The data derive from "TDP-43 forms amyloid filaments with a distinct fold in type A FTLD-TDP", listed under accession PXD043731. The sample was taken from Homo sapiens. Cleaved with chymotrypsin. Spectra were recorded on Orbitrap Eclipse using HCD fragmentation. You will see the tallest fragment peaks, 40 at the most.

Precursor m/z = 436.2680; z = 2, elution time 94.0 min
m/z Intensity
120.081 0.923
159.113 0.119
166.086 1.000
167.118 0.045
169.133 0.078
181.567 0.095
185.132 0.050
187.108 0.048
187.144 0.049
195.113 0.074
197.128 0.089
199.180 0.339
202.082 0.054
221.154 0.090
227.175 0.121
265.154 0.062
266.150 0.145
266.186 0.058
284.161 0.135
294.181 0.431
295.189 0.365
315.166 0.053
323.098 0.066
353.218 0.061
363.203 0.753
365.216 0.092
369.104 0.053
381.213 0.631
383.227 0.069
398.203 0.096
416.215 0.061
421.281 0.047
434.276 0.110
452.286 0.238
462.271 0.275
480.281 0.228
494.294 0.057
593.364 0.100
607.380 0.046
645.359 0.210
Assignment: ILPPVSVF [secure]
Mods: none; Elemental formula: C44H70N8O10; Error: -0.0 ppm; Explained intensity: 58%; Protein match: Protein-arginine deiminase type-2 (PADI2, Q9Y2J8); Neutral mass: 870.521 Da; Cleavage: one end was not made by the enzyme; Order taken from the database: V5-S6
Annotation: 120.081 -> immonium F | 166.086 -> y1 | 199.180 -> a2 | 227.175 -> b2 | 265.154 -> y2 | 266.150 -> internal-PVS-H2O | 284.161 -> internal-PVS | 294.181 -> internal-PPV | 381.213 -> internal-PPVS | 383.227 -> internal-PVSV | 421.281 -> b4 | 480.281 -> internal-PPVSV | 607.380 -> b6 | 645.359 -> y6